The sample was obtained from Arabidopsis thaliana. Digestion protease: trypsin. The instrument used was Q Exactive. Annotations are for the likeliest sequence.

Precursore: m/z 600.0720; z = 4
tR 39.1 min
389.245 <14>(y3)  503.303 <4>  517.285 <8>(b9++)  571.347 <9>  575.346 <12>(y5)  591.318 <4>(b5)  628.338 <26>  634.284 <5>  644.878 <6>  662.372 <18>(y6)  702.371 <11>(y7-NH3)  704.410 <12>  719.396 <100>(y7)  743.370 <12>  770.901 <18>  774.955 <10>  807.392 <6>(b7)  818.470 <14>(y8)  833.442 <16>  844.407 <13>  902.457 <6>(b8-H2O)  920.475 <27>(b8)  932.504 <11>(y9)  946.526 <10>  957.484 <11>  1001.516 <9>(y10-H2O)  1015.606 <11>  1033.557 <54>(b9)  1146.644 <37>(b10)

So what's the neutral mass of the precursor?
Neutral mass: 2396.259 Da; formula: (m/z − 1.00728) × 4.

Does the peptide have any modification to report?
Yes, this peptide has deamidation on N6.

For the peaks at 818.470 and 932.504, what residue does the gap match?
The difference is 114.034, which corresponds to asparagine (N), residue mass 114.043.

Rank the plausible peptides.
- TVDFKN(deam)TLLIMTSNVGSSVIEK, very likely